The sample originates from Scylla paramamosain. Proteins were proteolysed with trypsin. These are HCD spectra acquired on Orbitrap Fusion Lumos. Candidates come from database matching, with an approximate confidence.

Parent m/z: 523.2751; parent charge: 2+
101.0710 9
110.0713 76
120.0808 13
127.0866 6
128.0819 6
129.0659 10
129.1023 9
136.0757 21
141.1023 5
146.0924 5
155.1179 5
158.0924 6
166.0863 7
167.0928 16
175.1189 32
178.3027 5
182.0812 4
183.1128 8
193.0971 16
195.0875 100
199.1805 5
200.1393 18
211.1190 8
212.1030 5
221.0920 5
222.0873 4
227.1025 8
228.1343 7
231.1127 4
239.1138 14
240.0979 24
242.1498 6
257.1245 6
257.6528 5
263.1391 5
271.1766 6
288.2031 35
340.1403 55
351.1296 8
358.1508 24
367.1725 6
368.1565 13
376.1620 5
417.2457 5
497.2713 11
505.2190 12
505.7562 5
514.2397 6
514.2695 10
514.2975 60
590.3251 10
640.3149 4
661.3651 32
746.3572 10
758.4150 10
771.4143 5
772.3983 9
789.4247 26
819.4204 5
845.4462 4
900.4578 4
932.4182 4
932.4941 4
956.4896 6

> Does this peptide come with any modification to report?
No, none to report.

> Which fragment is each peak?
175.1189,y_1 +R
288.2031,y_2 +L
417.2457,y_3 +E
514.2975,y_4 +P
257.6528,y_4++
661.3651,y_5 +F
789.4247,y_6 +Q
257.1245,b_2 +QQ
158.0924,y_1-NH3
271.1766,y_2-NH3
497.2713,y_4-NH3
771.4143,y_6-H2O
772.3983,y_6-NH3
900.4578,y_7-NH3
239.1138,b_2-H2O
240.0979,b_2-NH3
367.1725,b_3-H2O
368.1565,b_3-NH3
514.2397,b_4-H2O
101.0710,a_1
514.2695,precursor-H2O++
120.0808,F immonium

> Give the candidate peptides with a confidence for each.
* QQQFPELR | confident

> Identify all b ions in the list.
b2.

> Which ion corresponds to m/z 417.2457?
The peak at m/z 417.2457 belongs to y_3, i.e. the last 3 residues (ELR), charge 1+.